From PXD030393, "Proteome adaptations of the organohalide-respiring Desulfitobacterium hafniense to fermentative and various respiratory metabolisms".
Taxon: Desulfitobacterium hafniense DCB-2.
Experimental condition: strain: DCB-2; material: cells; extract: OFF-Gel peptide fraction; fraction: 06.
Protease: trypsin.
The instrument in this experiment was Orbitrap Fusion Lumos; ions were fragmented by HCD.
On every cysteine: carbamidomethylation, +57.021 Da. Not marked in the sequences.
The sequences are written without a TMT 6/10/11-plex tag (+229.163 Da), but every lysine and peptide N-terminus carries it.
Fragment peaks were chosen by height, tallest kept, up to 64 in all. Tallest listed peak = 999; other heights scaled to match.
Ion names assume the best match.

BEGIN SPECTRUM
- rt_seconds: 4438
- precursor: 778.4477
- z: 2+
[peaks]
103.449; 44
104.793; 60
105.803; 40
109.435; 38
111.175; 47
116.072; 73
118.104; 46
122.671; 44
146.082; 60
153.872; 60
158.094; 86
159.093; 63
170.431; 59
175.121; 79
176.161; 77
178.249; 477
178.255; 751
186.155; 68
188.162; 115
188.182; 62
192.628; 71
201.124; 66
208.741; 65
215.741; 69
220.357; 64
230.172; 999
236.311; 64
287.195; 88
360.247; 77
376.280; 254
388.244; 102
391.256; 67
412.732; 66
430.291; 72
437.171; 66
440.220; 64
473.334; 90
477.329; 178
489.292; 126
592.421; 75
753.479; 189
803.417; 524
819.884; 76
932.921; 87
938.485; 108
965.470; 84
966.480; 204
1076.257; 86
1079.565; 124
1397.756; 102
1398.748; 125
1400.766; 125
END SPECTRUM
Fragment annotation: {"tag ion": 230.172, "b1": 287.195, "a2": 360.247, "y1": 376.280, "b2": 388.244, "y2": 477.329, "b3": 489.292, "y4": 753.479, "b6": 803.417, "a7": 938.485, "b7": 966.480, "b8": 1079.565}
Possible peptides:
1) GTTAQDYLTK (confidence 0.99)
Chemical formula: C63[13C]8H116N14[15N]2O22
Monoisotopic mass: 1554.8659 Da
Bonds covered: 7 of 9
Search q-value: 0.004
Source protein: Extracellular solute-binding protein family 3 (Dhaf_4582, B8FWT5)
Protein positions: 174-183
Precursor neutral mass: 1554.881 Da